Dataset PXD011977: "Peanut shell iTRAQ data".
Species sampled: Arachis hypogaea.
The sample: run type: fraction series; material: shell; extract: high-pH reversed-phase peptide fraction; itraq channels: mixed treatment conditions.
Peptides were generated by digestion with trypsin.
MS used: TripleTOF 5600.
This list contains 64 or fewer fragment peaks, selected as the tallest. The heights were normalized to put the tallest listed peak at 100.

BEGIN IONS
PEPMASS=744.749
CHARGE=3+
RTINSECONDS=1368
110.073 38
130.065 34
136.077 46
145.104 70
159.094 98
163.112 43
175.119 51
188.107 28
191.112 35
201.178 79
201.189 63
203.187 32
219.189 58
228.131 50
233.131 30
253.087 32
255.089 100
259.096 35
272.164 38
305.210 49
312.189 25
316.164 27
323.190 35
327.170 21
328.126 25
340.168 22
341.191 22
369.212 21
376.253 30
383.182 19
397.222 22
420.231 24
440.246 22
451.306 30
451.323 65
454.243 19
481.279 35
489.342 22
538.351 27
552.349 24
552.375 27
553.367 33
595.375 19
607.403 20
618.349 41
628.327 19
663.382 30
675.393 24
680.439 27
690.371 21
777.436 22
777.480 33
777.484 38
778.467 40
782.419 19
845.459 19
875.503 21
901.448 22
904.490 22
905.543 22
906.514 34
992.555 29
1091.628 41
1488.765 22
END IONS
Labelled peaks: imm W (159.094); b2 (228.131); y1 (451.323); b5-18 (481.279); y2 (552.375); y4 (777.480); y6 (905.543); y7 (992.555); y8 (1091.628)
Top hit: VQASIAANTWVVSGAPQTK(+304.21) (prob. 90%)
PTMs: an iTRAQ 8-plex tag on K19
Formula: C92[13C]7H162N27[15N]O30
Calculated mass: 2231.2217 Da
Matched intensity: 18%